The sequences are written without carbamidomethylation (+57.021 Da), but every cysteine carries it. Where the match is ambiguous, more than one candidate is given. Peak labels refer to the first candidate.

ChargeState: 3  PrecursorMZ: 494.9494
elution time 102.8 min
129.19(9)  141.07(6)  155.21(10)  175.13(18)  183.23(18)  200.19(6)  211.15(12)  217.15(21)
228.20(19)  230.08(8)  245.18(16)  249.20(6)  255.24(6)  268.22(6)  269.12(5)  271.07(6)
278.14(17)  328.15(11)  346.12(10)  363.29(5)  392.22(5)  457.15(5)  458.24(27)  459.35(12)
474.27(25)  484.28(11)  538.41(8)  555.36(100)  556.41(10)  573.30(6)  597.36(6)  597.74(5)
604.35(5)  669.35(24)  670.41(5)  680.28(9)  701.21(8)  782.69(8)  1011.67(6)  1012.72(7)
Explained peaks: 555.36 y5 | 458.24 y4 | 669.35 y6 | 228.20 b2 | 175.13 y1 | 278.14 y5 2+ | 211.15 b2-NH3 | 556.41 y5 M+1 | 782.69 y7 | 538.41 y5-NH3 | 701.21 b6 | 200.19 a2 | 573.30 b5 | 271.07 y2-NH3 | 1011.67 y9 | 670.41 y6 M+1
First choice: LNPFTQINPGILR
Probability correct: 99%
Mods: none
Chemical formula: C68H111N19O18
Intensity explained: 55%
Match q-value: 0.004
Protein match: MABP domain-containing protein (AB1Y20_007908, A0AB34IS77)
Position in protein: 205-217
Precursor neutral mass: 1481.826 Da

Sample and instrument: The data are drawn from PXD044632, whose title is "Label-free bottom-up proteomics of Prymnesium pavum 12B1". Species of origin: Prymnesium parvum. Lyophilized cells lysed in urea/SDS buffer, sonicated, reduced (DTT), alkylated (IAA), trypsin digested; nanoLC C18 (150 mm) 183-min gradient, Orbitrap Fusion positive mode, data-dependent HCD with ion-trap MS2. Recorded for this sample: strain: 12B1; material: lyophilized cell pellet; extract: tryptic peptides (urea/SDS lysate). Cleaved with trypsin. Instrument: Orbitrap Fusion, HCD. MS2 resolution: low (0.5 m/z tolerance).